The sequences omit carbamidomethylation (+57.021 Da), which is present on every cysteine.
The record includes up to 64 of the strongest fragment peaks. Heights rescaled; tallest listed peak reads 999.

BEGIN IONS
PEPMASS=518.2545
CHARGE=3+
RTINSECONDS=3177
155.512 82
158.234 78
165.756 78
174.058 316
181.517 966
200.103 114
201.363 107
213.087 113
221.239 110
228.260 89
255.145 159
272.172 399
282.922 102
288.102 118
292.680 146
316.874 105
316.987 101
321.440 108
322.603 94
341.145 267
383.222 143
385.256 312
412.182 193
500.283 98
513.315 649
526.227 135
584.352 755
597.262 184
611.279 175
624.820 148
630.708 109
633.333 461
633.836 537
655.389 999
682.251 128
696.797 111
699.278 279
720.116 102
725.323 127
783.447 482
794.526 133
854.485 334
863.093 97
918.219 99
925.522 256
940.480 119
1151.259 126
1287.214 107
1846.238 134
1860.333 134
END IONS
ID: [+42.0106]-MNPDQAAQAAQLPR [99%]
Calculated mass: 1551.7464 Da; Bond coverage: 10 of 13; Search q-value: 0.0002; Taxon: Chlamydomonas reinhardtii; Precursor neutral mass: 1551.742 Da
Explained peaks:
| m/z | ion |
|---|---|
| 174.058 | b1 |
| 200.103 | internal QA |
| 213.087 | internal PD |
| 255.145 | y2-NH3 |
| 272.172 | y2 |
| 288.102 | b2 |
| 292.680 | y5²⁺ |
| 341.145 | internal PDQ |
| 385.256 | y3 |
| 412.182 | internal PDQA |
| 513.315 | y4 |
| 584.352 | y5 |
| 611.279 | internal PDQAAQ |
| 624.820 | y12-NH3²⁺ |
| 633.333 | y12²⁺ |
| 633.836 | y12²⁺ iso1 |
| 655.389 | y6 |
| 682.251 | b6-NH3 |
| 699.278 | b6 |
| 783.447 | y7 |
| 854.485 | y8 |
| 925.522 | y9 |

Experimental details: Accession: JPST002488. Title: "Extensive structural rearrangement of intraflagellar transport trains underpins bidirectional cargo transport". The sample derives from Chlamydomonas reinhardtii. Recorded for this sample: strain: CC-4422 (dhc1b-3, mt+); genotype: dhc1b-3 temperature-sensitive dynein-2 heavy chain mutant; material: cilia; treatment: 34 °C for 10 hours, in situ DSSO cross-linking; medium: Tris-acetate-phosphate (TAP); extract: DSSO cross-linked peptides, size exclusion chromatography fraction; fraction: SEC C4. The sample was digested using trypsin. Instrument = Orbitrap Eclipse.